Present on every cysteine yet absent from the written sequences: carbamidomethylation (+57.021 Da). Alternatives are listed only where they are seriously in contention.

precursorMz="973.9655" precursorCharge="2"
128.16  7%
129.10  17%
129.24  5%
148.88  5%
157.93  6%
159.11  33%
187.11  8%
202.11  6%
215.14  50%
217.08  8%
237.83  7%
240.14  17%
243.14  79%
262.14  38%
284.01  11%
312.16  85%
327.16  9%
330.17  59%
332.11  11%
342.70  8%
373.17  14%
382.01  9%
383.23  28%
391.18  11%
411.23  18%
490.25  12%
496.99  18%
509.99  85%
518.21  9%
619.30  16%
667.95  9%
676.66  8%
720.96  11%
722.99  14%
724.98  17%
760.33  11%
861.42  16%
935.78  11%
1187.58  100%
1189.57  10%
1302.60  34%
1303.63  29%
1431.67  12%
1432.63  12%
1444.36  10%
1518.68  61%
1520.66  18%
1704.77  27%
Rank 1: LESVSEDPTQLEEVEKD
Reliability: confident
Monoisotopic mass: 1945.9004 Da
Mass error: +8.2 ppm
Explained intensity: 65%
Cleavages seen: 11 of 16
Taxon: Homo sapiens
Neutral mass: 1945.916 Da
Matched peaks: y2 = 262.14, y3 = 391.18, y4 = 490.25, y5 = 619.30, y7 = 861.42, y10 = 1187.58, y11 = 1302.60, y12 = 1431.67, y13 = 1518.68, y15 = 1704.77, b2 = 243.14, b3 = 330.17, b7 = 760.33, y3-H2O = 373.17, b3-H2O = 312.16, b4-H2O = 411.23, a2 = 215.14, int SV-CO = 159.11, int SV = 187.11, int ES = 217.08, int PTQ = 327.16, int SED = 332.11

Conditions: Organism(s): Homo sapiens. The fragments were produced by HCD.